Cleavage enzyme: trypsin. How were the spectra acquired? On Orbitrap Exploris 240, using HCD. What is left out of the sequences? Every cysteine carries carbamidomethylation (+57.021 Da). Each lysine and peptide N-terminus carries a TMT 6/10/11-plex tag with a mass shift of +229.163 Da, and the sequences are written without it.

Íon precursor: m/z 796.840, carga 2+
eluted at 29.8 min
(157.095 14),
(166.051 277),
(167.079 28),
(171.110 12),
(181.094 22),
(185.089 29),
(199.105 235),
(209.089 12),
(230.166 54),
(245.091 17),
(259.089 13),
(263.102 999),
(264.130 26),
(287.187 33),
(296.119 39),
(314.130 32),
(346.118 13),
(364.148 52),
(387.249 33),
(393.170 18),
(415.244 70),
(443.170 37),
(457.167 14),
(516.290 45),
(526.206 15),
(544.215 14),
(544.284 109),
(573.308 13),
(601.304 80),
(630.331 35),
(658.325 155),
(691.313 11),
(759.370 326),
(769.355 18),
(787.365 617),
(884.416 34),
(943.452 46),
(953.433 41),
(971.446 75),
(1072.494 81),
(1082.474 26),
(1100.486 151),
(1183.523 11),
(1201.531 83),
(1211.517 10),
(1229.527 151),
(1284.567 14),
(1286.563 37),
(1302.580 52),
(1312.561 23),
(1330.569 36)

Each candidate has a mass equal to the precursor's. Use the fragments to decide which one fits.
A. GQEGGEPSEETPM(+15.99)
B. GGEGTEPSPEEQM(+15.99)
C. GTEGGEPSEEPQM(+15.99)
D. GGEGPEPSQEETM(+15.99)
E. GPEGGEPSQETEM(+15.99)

Option A. Series b and y, matched ions: 13 for A, 2 for B, 2 for C, 2 for D and 2 for E.

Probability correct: 99%
Peak labels:
* 263.102 = y2
* 787.365 = b6
* 759.370 = a6
* 166.051 = y1
* 199.105 = y2-CH4SO
* 658.325 = b5
* 1100.486 = b9
* 1229.527 = b10
* 544.284 = b3
* 1201.531 = a10
* 1072.494 = a9
* 601.304 = b4
* 971.446 = b8
* 415.244 = b2
* 230.166 = cleaved tag
* 364.148 = y3
* 1302.580 = a11
* 943.452 = a8
* 516.290 = a3
* 953.433 = b8-H2O
* 296.119 = int(EPS-H2O)
* 443.170 = int(EPSE)
* 1330.569 = b11
* 630.331 = a5
* 884.416 = b7
* 387.249 = a2
* 287.187 = b1
* 314.130 = int(EPS)
* 185.089 = int(PS)
* 167.079 = int(PS-H2O)
* 1082.474 = b9-H2O
* 1312.561 = b11-H2O
* 769.355 = b6-H2O
* 245.091 = y2-H2O
* 157.095 = int(PS-CO)
* 544.215 = int(PSEET)
* 573.308 = a4
* 346.118 = int(SEE)
* 259.089 = int(EE)
* 1211.517 = b10-H2O